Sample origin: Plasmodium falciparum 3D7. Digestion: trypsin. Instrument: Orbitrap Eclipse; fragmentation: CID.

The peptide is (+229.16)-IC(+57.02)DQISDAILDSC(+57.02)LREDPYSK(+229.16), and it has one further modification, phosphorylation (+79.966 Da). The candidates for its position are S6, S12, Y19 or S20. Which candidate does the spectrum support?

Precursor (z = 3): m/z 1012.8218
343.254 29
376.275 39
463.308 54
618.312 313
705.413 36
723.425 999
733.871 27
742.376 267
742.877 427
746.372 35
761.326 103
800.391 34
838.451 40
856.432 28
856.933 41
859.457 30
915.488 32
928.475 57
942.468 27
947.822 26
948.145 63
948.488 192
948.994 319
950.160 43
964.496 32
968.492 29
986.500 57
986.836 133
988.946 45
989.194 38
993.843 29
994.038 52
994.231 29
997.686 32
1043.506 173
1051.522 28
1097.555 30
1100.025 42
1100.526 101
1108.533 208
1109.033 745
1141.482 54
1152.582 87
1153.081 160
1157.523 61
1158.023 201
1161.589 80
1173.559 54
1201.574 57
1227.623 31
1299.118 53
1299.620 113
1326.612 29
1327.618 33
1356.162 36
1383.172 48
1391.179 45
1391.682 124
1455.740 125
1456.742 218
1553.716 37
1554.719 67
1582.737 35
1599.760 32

Judged by y10 2+ at 742.376, y14 2+ at 948.488 and b7 at 1141.482, the fit is to S6 and not to S12. y4 at 723.425, y10 2+ at 742.376 and y14 2+ at 948.488 can be matched with the modification on S6, but not with it on Y19. The fragment evidence, y4 at 723.425, y10 2+ at 742.376 and y14 2+ at 948.488, agrees with S6 but not with S20. site: S6 | peptide: (+229.16)-IC(+57.02)DQIS(+79.97)DAILDSC(+57.02)LREDPYSK(+229.16).

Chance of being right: 99%
Peak labels: 343.254 b1 | 376.275 y1 | 463.308 y2 | 618.312 b3 | 705.413 y4-H2O | 723.425 y4 | 742.376 y10 2+ | 742.877 y10 2+ isotope | 746.372 b4 | 838.451 y5 | 856.432 y12 2+ | 856.933 y12 2+ isotope | 859.457 b5 | 928.475 b6-H3PO4 | 948.488 y14 2+ | 948.994 y14 2+ isotope | 986.500 b15-H3PO4 2+ | 1043.506 b7-H3PO4 | 1108.533 b17-H3PO4 2+ | 1141.482 b7 | 1157.523 b17 2+ | 1201.574 y18-NH3 2+ | 1227.623 b9-H3PO4 | 1455.740 b11-H3PO4 | 1456.742 b11-H3PO4 isotope | 1553.716 b11 | 1554.719 b11 isotope